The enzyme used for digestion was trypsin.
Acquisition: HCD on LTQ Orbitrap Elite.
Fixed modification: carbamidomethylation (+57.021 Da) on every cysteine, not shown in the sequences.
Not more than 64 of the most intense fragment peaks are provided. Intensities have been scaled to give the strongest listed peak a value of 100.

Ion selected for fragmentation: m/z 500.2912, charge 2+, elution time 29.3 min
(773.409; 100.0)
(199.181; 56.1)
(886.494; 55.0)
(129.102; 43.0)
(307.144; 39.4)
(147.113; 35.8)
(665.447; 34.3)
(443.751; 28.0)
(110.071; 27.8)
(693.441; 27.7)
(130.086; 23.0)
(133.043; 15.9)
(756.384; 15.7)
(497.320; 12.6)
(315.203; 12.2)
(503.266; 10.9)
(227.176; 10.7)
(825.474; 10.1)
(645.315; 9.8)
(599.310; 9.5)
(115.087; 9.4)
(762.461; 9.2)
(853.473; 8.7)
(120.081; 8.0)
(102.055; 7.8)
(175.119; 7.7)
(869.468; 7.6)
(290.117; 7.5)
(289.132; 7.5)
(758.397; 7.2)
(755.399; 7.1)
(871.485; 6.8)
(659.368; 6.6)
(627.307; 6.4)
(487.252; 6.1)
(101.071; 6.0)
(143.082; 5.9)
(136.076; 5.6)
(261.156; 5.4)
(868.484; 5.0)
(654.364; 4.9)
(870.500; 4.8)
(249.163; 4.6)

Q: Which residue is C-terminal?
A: Lysine, symbol K.

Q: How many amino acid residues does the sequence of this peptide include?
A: Length: 8 residues.

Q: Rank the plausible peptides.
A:
* LLNRPVCK (near certain, 99%)

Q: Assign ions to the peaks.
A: 147.113 = y1; 307.144 = y2; 503.266 = y4; 659.368 = y5; 773.409 = y6; 886.494 = y7; 443.751 = y7 2+; 227.176 = b2; 497.320 = b4; 249.163 = b4 2+; 693.441 = b6; 853.473 = b7; 129.102 = y1-H2O; 130.086 = y1-NH3; 289.132 = y2-H2O; 290.117 = y2-NH3; 756.384 = y6-NH3; 869.468 = y7-NH3; 199.181 = a2; 665.447 = a6; 825.474 = a7; 133.043 = immonium C(cam)

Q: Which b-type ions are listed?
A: b2, b4, b6 and b7.